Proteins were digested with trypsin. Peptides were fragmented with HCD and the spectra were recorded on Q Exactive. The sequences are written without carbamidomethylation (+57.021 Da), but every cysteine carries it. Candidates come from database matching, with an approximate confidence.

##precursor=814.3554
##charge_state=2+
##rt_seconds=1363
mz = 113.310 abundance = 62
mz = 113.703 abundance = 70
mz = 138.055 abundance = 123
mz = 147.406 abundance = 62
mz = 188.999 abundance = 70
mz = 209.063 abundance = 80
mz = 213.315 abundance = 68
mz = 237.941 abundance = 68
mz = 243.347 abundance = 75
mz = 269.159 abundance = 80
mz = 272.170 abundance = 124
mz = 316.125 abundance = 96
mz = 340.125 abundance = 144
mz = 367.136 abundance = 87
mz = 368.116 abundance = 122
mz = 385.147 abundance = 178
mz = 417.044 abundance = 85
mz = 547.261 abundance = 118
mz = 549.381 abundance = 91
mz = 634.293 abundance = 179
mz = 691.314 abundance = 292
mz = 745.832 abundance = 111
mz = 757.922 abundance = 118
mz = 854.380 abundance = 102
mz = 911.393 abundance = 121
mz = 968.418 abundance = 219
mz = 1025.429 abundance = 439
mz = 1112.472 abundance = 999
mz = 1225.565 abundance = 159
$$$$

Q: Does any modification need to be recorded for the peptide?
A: No modification to report.

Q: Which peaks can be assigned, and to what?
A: 547.261 [y7]; 634.293 [y8 +S]; 691.314 [y9 +G]; 854.380 [y10 +Y]; 911.393 [y11 +G]; 968.418 [y12 +G]; 1025.429 [y13 +G]; 1112.472 [y14 +S]; 1225.565 [y15 +I]; 316.125 [b5]; 385.147 [b6-18]

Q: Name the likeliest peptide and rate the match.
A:
- SGGGGSISGGGYGSGGGSGGR - near certain

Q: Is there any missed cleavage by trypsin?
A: None present.